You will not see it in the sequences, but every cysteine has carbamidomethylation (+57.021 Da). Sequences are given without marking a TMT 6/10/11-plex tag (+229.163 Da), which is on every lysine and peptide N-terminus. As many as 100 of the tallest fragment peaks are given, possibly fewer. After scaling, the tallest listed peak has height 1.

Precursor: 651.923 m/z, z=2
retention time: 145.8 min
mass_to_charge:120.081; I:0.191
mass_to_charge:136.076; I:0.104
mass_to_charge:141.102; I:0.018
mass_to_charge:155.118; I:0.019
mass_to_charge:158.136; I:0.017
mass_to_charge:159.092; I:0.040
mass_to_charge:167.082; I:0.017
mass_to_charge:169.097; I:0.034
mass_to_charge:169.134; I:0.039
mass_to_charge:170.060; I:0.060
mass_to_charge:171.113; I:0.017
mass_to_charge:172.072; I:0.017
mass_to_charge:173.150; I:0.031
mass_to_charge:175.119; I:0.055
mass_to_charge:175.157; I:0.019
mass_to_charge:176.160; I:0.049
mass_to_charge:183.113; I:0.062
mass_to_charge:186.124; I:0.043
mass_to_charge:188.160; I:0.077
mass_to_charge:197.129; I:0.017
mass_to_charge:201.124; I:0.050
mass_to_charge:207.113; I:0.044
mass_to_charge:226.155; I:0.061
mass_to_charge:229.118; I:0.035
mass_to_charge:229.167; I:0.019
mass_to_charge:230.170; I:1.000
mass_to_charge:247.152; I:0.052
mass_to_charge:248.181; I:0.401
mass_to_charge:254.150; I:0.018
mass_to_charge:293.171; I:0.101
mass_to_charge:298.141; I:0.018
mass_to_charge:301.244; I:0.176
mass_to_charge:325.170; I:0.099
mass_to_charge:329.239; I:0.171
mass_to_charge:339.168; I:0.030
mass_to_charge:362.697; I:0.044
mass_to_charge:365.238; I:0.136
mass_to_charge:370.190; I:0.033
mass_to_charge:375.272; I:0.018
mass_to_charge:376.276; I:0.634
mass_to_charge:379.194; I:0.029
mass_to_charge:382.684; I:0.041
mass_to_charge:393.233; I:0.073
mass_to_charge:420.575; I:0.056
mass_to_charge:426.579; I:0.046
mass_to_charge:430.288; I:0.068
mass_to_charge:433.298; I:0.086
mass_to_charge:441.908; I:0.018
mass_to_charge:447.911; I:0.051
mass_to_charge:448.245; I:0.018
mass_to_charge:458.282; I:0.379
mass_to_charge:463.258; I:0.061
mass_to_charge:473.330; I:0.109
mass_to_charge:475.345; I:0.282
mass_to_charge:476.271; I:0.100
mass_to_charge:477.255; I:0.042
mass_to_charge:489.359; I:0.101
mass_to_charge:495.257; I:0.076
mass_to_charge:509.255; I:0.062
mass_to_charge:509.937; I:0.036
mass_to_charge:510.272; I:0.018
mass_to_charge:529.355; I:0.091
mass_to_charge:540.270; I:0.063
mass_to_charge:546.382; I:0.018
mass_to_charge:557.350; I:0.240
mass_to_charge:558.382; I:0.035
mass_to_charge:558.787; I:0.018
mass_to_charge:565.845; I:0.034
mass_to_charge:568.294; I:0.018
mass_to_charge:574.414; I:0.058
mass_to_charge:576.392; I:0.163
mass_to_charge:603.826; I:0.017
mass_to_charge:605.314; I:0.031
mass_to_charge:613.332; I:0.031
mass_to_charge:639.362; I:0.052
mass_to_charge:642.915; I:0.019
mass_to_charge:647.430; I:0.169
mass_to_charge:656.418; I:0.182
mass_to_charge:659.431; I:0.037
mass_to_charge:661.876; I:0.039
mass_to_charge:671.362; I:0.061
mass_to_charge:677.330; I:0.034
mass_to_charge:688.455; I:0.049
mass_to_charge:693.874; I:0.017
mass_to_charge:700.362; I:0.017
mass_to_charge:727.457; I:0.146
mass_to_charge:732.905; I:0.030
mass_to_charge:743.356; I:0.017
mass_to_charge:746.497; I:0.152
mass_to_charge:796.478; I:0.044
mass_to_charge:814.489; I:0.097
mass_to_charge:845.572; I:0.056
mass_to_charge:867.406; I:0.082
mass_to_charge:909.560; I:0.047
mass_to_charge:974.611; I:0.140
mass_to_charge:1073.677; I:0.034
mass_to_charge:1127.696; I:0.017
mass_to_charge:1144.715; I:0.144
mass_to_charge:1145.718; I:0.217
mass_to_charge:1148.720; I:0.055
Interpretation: VEVVASLK (prob. 99%)
PTMs: only the fixed ones
Molecular formula: C54[13C]8H109N11[15N]2O16
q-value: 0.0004
Neutral mass: 1301.831 Da
Marked peaks: [(230.170, "whole tag"), (301.244, "a1+"), (329.239, "b1+"), (365.238, "y5-NH3++"), (376.276, "y1+"), (430.288, "a2+"), (458.282, "b2+"), (489.359, "y2+"), (529.355, "a3+"), (557.350, "b3+"), (558.382, "y3-H2O+"), (576.392, "y3+"), (642.915, "p-H2O++"), (647.430, "y4+"), (656.418, "b4+"), (727.457, "b5+"), (746.497, "y5+"), (796.478, "b6-H2O+"), (814.489, "b6+"), (845.572, "y6+"), (909.560, "b7-H2O+"), (974.611, "y7+")]

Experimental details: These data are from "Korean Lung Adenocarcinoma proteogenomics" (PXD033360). This one is from Homo sapiens. The sample: material: lung tissue; clinical group: never-smoker lung adenocarcinoma without EGFR or ALK alteration; extract: tryptic peptides, high-pH reversed-phase fraction, global proteome; fraction: 18. Digestion was done with trypsin. Instrument = Q Exactive; fragmentation = HCD.